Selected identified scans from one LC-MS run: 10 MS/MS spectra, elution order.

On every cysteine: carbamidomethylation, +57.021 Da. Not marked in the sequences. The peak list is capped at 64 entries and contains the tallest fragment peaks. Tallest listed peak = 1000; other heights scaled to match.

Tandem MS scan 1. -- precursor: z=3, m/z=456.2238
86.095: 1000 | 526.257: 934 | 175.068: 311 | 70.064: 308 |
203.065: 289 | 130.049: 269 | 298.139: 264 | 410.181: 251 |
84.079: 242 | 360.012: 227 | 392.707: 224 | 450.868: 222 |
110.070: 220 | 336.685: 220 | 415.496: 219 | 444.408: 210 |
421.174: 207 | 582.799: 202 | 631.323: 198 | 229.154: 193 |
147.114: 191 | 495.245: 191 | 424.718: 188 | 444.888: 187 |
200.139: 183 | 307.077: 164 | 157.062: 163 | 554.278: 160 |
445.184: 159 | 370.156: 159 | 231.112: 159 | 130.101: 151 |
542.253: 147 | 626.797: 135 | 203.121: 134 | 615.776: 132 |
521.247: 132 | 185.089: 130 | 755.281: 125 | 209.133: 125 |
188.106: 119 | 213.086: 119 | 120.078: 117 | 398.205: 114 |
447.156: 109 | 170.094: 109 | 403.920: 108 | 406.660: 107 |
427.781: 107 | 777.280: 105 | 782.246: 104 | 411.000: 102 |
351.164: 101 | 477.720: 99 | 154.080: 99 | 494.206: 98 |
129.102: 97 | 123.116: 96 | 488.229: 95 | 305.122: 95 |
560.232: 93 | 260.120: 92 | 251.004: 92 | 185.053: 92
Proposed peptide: DSLPDAHHFAEK (highly likely, 90%)
Elemental formula: C60H87N17O20 | Mass error: +13.3 ppm | Matched intensity: 36% | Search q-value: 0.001 | Species: Haloferax mediterranei
Peak labels:
immonium P	70.064
immonium L/I	86.095
immonium H	110.070
y1-H2O	129.102
y1	147.114
a2	175.068
b2-H2O	185.053
b2	203.065
b3-H2O	298.139
y8++	477.720
y9++	526.257
y10++	582.799
y5	631.323

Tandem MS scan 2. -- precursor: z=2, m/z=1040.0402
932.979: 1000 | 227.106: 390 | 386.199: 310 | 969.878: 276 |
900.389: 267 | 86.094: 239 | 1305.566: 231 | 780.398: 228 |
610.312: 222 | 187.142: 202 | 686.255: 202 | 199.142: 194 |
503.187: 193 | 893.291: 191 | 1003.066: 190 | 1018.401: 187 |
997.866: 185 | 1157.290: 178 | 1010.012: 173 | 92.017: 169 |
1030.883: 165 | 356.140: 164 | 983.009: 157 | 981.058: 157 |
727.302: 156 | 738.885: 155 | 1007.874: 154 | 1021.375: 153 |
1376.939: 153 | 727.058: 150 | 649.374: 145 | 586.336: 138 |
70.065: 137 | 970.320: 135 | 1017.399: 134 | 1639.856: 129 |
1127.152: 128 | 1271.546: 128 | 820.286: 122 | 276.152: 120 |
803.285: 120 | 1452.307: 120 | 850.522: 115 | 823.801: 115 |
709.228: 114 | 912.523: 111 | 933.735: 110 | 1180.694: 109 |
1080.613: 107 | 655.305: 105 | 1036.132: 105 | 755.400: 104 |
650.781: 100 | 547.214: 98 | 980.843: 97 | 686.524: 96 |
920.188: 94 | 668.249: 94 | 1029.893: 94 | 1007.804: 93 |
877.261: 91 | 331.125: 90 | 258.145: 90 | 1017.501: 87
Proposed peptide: TIPEEGTGDVPARPQGVVEK (highly likely, 90%)
Elemental formula: C89H147N25O32 | Mass error: +0.7 ppm | Matched intensity: 25% | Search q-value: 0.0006 | Species: Haloferax mediterranei
Peak labels:
immonium P	70.065
immonium L/I	86.094
a2	187.142
y2-H2O	258.145
y2	276.152
internal GTGD	331.125
internal PQGVVE	610.312
y15++	755.400
b9	900.389
y8	912.523
y18++	932.979
y10	1080.613

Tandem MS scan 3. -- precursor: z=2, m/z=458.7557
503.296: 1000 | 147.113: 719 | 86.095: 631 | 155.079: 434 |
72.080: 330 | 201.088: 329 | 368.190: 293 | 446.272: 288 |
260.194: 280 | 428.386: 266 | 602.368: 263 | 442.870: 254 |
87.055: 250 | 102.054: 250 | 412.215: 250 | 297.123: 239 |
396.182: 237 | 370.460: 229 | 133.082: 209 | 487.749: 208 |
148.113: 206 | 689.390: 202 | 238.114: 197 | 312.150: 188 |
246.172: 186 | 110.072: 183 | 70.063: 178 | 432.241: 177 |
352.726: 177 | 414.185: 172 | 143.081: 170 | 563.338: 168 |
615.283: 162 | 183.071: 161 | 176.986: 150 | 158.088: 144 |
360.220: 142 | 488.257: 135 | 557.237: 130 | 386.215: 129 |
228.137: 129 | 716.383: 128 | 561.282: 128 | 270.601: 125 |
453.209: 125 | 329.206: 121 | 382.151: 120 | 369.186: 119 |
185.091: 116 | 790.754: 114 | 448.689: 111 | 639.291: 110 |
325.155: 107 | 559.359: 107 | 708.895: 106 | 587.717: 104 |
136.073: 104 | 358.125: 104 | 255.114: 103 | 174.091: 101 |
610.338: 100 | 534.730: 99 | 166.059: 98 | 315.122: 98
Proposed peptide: EANVGWLK (highly likely, 90%)
Elemental formula: C42H65N11O12 | Mass error: +16.8 ppm | Matched intensity: 39% | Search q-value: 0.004 | Species: Haloferax mediterranei
Peak labels:
immonium V	72.080
immonium L/I	86.095
immonium N	87.055
a1	102.054
y1	147.113
b2	201.088
y2	260.194
b3-H2O	297.123
b4-H2O	396.182
y3	446.272
b5-H2O	453.209
y4	503.296
y5	602.368
b6-H2O	639.291

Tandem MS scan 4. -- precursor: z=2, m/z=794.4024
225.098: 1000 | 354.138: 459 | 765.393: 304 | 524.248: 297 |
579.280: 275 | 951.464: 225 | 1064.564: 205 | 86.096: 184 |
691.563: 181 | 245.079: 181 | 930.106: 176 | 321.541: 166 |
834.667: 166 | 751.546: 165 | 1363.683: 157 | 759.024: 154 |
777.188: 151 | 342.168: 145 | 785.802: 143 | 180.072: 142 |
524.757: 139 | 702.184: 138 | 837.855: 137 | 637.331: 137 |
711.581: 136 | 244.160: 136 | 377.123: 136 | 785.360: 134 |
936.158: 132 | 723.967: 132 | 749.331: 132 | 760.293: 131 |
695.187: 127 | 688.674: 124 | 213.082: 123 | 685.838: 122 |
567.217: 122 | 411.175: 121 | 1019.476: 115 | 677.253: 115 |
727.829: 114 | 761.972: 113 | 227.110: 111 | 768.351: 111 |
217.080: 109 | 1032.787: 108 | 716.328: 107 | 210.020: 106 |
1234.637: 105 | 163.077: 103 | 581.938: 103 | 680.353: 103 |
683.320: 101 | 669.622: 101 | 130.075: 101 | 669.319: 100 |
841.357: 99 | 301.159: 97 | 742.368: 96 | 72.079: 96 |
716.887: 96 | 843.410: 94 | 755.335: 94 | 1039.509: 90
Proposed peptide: SHEGLLWSVGYSPR (highly likely, 90%)
Elemental formula: C72H106N20O21 | Mass error: +3.8 ppm | Matched intensity: 37% | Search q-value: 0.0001 | Species: Haloferax mediterranei
Peak labels:
immonium V	72.079
immonium L/I	86.096
b2	225.098
b3	354.138
b5	524.248
b10-H2O++	524.757
y5	579.280
b6	637.331
y13-NH3++	742.368
y7	765.393
y8	951.464
y9	1064.564
y11	1234.637
y12	1363.683

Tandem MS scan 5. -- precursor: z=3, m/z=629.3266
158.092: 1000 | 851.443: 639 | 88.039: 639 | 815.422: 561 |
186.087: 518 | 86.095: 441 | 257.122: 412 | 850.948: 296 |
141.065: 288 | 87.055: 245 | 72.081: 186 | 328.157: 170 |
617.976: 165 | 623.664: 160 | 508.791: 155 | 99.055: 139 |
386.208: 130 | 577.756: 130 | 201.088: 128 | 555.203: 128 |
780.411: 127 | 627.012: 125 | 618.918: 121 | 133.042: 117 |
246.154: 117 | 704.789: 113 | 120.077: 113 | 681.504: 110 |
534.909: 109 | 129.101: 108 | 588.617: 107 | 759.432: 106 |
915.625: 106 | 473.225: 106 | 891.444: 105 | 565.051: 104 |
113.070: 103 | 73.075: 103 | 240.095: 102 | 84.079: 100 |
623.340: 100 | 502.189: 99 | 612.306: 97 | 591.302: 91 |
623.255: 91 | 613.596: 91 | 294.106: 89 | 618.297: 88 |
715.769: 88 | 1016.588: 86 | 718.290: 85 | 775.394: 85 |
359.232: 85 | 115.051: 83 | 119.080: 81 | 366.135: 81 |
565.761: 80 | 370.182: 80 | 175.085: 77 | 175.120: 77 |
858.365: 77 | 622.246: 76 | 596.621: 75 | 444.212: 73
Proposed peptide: NAAANEDAIKETVEAAIR (highly likely, 90%)
Elemental formula: C78H132N24O30 | Mass error: +2.0 ppm | Matched intensity: 48% | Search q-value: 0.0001 | Species: Haloferax mediterranei
Peak labels:
immonium V	72.081
immonium K-NH3	84.079
immonium L/I	86.095
a1	87.055
immonium D	88.039
a2	158.092
y1	175.120
b2	186.087
internal EA	201.088
b3-NH3	240.095
b3	257.122
b4	328.157
y9++	508.791
y7	759.432
y15++	815.422
y16++	850.948
y9	1016.588

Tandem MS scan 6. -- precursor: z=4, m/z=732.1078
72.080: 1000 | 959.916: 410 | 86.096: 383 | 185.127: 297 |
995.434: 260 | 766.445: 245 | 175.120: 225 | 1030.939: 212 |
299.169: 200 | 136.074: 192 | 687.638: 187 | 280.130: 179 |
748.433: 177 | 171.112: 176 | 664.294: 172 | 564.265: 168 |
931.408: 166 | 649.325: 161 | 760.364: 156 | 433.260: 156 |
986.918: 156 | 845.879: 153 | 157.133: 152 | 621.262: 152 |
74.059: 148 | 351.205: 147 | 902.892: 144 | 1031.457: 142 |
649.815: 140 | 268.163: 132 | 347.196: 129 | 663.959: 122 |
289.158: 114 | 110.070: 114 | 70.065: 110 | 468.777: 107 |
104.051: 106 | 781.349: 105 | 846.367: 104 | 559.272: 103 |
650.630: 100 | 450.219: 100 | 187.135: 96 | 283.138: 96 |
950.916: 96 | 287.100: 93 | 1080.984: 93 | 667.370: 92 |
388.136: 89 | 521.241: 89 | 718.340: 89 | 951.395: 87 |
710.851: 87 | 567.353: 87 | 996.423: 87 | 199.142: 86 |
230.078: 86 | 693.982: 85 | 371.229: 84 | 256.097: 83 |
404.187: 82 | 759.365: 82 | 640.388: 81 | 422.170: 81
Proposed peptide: LANPGLTVVAAGGDGDGYGIGGNHFMHTAR (highly likely, 90%)
Elemental formula: C126H193N39O40S | Mass error: +1.1 ppm | Matched intensity: 71% | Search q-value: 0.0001 | Species: Haloferax mediterranei
Peak labels:
immonium P	70.065
immonium V	72.080
immonium T	74.059
immonium L/I	86.096
immonium M	104.051
immonium H	110.070
immonium Y	136.074
a2	157.133
internal GL	171.112
y1	175.120
b2	185.127
internal VV	199.142
internal GGD	230.078
internal PGL	268.163
internal ANP	283.138
internal GGDG	287.100
b3	299.169
internal GLTV	371.229
y7++	450.219
y10++	564.265
internal PGLTVV	567.353
y18+++	621.262
y12++	649.325
y20+++	663.959
y20+++ M+1	664.294
b7	667.370
y21+++	687.638
b8-H2O	748.433
y14++	759.365
b8	766.445
y17++	902.892
y18++	931.408
y19-H2O++	950.916
y19-NH3++	951.395
y19++	959.916
y20-NH3++	986.918
y20++	995.434
y21++	1030.939

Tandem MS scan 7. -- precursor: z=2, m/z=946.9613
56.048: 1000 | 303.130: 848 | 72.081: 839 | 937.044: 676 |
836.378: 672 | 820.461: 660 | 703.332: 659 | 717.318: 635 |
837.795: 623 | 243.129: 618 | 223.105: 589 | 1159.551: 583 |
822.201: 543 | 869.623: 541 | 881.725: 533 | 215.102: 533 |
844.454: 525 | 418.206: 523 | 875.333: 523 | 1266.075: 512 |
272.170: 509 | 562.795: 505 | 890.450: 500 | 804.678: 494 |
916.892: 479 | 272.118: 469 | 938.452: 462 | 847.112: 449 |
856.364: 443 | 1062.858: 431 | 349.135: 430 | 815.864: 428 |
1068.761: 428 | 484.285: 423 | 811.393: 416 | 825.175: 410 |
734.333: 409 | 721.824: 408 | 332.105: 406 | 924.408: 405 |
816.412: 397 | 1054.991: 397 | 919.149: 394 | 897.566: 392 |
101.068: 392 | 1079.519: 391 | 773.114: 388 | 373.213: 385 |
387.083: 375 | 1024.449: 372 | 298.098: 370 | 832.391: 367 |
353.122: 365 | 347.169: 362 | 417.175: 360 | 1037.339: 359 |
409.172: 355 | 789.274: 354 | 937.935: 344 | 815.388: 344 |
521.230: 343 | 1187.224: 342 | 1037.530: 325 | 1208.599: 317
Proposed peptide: SSQFANVLDDLGVEAGDR (highly likely, 90%)
Elemental formula: C79H125N23O31 | Mass error: +8.9 ppm | Matched intensity: 21% | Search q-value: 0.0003
Peak labels:
immonium V	72.081
b3	303.130
y3	347.169
y4	418.206
b5	521.230
y7	703.332
b7-NH3	717.318
b7	734.333
y8	816.412
prec-H2O++	937.935
prec-NH3++	938.452
y11	1159.551

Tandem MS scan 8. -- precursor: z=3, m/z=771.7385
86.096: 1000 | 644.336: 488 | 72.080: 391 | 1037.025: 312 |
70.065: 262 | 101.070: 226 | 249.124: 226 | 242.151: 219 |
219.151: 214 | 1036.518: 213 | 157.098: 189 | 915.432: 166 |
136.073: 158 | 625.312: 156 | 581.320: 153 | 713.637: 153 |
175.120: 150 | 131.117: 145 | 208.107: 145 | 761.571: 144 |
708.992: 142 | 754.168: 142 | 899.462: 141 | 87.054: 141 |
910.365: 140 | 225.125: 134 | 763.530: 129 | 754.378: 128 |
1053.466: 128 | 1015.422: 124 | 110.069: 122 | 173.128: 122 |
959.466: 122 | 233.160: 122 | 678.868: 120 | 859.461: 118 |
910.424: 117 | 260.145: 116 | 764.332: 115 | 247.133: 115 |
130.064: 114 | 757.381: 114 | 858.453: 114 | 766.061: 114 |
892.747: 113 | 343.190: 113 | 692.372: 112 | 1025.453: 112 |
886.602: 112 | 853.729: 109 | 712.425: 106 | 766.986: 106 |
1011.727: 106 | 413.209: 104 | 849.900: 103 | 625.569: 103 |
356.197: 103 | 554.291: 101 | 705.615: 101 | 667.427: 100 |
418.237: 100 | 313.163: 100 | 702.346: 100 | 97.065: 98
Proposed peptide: GVEISLLMSPDLVDSLPESVGR (highly likely, 90%)
Elemental formula: C100H169N25O35S | Mass error: +0.1 ppm | Matched intensity: 31% | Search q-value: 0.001 | Species: Haloferax mediterranei
Peak labels:
immonium P	70.065
immonium V	72.080
immonium L/I	86.096
b2	157.098
y1	175.120
y4	418.237
b6-H2O	581.320
y6	644.336
y13++	692.372
b7	712.425
prec-NH3+++	766.061
y9	959.466

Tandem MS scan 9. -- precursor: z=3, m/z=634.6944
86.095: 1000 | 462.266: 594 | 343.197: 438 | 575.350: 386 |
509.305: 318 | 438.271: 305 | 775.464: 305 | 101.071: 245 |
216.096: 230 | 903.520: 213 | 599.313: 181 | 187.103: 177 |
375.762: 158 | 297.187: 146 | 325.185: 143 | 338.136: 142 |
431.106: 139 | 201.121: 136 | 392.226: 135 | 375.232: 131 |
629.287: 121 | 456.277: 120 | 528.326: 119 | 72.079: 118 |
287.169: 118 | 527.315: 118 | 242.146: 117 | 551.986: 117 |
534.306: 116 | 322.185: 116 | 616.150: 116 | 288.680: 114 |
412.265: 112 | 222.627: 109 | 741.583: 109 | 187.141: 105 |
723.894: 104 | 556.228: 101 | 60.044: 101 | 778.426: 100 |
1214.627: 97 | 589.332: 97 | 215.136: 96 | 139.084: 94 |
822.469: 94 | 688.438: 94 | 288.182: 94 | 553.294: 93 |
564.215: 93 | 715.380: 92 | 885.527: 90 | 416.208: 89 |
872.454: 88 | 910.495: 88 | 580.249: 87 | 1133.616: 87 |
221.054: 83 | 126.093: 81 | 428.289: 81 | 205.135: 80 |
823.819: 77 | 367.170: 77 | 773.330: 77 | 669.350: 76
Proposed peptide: GALTIAGSVSAAQSLISSLR (almost certain, 99%)
Elemental formula: C81H144N24O28 | Mass error: +1.7 ppm | Matched intensity: 60% | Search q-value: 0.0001 | Species: Haloferax mediterranei
Peak labels:
immonium S	60.044
immonium V	72.079
immonium L/I	86.095
a2	101.071
internal SL	201.121
internal LT	215.136
internal QS	216.096
y4-H2O++	222.627
b3	242.146
y5++	288.182
b4-H2O	325.185
b4	343.197
y3	375.232
b5-H2O	438.271
b5	456.277
y4	462.266
b6-H2O	509.305
b6	527.315
y5	575.350
y6	688.438
y15-NH3++	715.380
y15++	723.894
y7	775.464
y8-H2O	885.527
y8	903.520
b11-H2O	910.495
b14	1214.627

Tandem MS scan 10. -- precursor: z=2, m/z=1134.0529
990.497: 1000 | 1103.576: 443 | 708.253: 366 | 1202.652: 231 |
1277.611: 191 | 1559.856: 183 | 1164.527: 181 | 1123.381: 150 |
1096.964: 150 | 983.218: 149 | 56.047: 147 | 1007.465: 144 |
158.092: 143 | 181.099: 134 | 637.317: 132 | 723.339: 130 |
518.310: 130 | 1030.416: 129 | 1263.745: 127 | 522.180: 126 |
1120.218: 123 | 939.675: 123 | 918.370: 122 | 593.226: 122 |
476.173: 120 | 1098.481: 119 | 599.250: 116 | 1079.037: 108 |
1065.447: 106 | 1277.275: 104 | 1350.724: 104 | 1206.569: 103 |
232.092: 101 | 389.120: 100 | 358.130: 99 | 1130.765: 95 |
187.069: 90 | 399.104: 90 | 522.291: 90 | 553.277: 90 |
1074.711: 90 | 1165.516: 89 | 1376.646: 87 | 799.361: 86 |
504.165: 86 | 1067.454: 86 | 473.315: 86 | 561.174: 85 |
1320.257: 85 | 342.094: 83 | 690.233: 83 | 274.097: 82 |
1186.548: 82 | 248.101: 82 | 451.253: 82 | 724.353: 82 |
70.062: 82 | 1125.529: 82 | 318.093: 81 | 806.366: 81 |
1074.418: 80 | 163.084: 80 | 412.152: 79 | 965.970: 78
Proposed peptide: FGDSDADPLFVLPGLSDAFQR (highly likely, 90%)
Elemental formula: C103H151N25O33 | Mass error: +0.3 ppm | Matched intensity: 47% | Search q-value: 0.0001 | Species: Haloferax mediterranei
Peak labels:
immonium P	70.062
y1-NH3	158.092
internal DA	187.069
internal DSD	318.093
internal LFVL	473.315
b5-H2O	504.165
b5	522.180
b6	593.226
b7-H2O	690.233
b7	708.253
y6	723.339
b9	918.370
y18-NH3++	965.970
y9	990.497
b10	1065.447
y10	1103.576
prec-NH3++	1125.529
b11	1164.527
y11	1202.652
b12	1277.611
y14	1559.856

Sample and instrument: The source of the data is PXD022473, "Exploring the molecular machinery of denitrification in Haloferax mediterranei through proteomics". The material is from Haloferax mediterranei ATCC 33500. The sample: strain: R-4 (ATCC 33500); material: membrane fraction (detergent micelles); genotype: wild type; treatment: anaerobic with 50 mM nitrate (denitrifying); time: 6 days anaerobic incubation; medium: 20% salt water with 0.5% yeast extract; extract: Triton X-100 solubilised membrane proteins; method: reversed-phase peptide LC, positive ESI QTOF, Auto MS/MS. Protein cleavage by trypsin. The method of fragmentation was CID.